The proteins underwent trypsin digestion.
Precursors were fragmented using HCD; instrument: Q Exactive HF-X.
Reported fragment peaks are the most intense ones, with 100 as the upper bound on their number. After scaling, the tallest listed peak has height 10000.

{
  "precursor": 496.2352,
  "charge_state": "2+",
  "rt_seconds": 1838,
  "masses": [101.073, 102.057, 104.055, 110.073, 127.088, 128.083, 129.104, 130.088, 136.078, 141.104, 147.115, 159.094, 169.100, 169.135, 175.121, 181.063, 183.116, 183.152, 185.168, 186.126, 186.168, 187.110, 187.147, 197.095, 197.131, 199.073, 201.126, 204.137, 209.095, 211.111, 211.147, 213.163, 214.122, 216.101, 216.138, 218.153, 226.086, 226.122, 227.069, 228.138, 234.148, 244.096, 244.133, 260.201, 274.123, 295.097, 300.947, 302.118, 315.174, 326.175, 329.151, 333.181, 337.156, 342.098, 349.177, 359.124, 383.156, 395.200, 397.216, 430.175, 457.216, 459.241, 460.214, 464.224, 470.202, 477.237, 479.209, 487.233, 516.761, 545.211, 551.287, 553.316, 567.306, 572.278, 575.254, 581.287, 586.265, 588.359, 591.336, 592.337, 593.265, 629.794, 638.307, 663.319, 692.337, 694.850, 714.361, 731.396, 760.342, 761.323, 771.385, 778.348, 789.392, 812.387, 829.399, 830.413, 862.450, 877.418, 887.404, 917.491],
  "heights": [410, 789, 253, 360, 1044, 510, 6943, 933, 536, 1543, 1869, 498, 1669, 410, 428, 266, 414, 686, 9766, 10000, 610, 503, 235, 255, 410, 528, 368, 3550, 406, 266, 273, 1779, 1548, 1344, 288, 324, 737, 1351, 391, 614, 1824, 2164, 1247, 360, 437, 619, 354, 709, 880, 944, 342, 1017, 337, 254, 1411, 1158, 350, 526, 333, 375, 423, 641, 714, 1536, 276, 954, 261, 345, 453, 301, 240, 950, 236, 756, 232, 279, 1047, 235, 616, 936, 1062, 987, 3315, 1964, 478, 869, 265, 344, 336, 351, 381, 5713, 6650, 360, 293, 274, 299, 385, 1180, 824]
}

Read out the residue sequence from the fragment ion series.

The neutral mass calculated from the precursor m/z 496.2352 and charge 2+ is 990.456 Da.

Starting from water plus a proton (19.018), the y series reads from the C-terminus:
y1 147.115: +128.097 = K
y2 234.148: +87.033 = S
y3 349.177: +115.029 = D
y4 477.237: +128.060 = Q
y5 663.319: +186.082 = W
y6 778.348: +115.029 = D
y7 877.418: +99.070 = V
MH+ minus the last y ion: 114.05 = N

b ladder, starting at 1.007 for a proton, read from the N-terminus:
b2 214.122: +213.115 = a gap that may be G + R, or N + V (this step gives no order)
b3 329.151: +115.029 = D

Result: NVDWQDSK, 990.441 Da (calculated).

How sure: very strong
Assignments:
101.073	Imm-Q
129.104	y(1)-H2O
130.088	y(1)-NH3
147.115	y(1)
159.094	Imm-W
186.126	a(2)
197.095	b(2)-NH3
214.122	b(2)
216.138	y(2)-H2O
234.148	y(2)
329.151	b(3)
349.177	y(3)
460.214	y(4)-NH3
477.237	y(4)
487.233	prec-H2O^2+
545.211	int(DWQD)
663.319	y(5)
760.342	y(6)-H2O
761.323	y(6)-NH3
778.348	y(6)
877.418	y(7)